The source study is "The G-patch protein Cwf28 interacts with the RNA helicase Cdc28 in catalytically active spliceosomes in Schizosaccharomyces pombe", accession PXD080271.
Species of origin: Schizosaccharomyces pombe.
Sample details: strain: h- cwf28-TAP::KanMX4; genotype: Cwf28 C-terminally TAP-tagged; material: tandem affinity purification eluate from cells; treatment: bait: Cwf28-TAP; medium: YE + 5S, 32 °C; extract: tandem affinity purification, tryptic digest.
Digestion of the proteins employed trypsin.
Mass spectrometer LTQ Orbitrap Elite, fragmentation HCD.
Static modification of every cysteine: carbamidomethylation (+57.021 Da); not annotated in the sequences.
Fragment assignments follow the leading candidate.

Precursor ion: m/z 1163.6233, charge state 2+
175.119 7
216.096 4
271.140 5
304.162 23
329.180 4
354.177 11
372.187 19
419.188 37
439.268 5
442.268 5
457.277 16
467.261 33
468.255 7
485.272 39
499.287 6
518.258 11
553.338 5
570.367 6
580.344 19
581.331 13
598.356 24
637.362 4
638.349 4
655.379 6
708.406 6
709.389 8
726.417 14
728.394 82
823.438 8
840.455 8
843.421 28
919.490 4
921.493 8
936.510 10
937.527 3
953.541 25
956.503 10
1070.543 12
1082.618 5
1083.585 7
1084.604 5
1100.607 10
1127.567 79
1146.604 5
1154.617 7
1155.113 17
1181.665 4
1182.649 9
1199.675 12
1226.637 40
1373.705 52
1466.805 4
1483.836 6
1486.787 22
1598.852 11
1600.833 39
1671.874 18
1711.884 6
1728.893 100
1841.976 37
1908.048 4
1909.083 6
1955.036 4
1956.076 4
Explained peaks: 175.119 y_1 +R | 304.162 y_2 +E | 419.188 y_3 +D | 518.258 y_4 +V | 728.394 y_6 +PL | 843.421 y_7 +D | 956.503 y_8 +L | 1070.543 y_9 +N | 1127.567 y_10 +G | 1226.637 y_11 +V | 1373.705 y_12 +F | 1486.787 y_13 +L | 1600.833 y_14 +N | 1671.874 y_15 +A | 1728.893 y_16 +G | 1841.976 y_17 +I | 921.493 y_17^2+ | 271.140 b_3 +GVN | 372.187 b_4 +T | 485.272 b_5 +L | 598.356 b_6 +I | 655.379 b_7 +G | 726.417 b_8 +A | 840.455 b_9 +N | 953.541 b_10 +L | 1100.607 b_11 +F | 1199.675 b_12 +V | 1483.836 b_15 +GNL | 1598.852 b_16 +D | 1908.048 b_19 +PLV | 354.177 b_4-H2O | 467.261 b_5-H2O | 580.344 b_6-H2O | 581.331 b_6-NH3 | 637.362 b_7-H2O | 638.349 b_7-NH3 | 708.406 b_8-H2O | 709.389 b_8-NH3 | 823.438 b_9-NH3 | 936.510 b_10-NH3 | 1083.585 b_11-NH3 | 1181.665 b_12-H2O | 1182.649 b_12-NH3 | 1466.805 b_15-NH3 | 457.277 a_5 | 1154.617 prec-H2O^2+ | 1155.113 prec-NH3^2+ | 216.096 internal-NT | 329.180 internal-NTL | 442.268 internal-NTLI
Top candidate: GVNTLIGANLFVGNLDPLVDER
Match probability: 99%
Could also be: none found
Mods: none | Calculated monoisotopic mass: 2325.2329 Da | Mass error: -0.3 ppm | Bonds covered: 18 of 21 | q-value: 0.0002 | Order taken from the database: G1-N3, P17-L18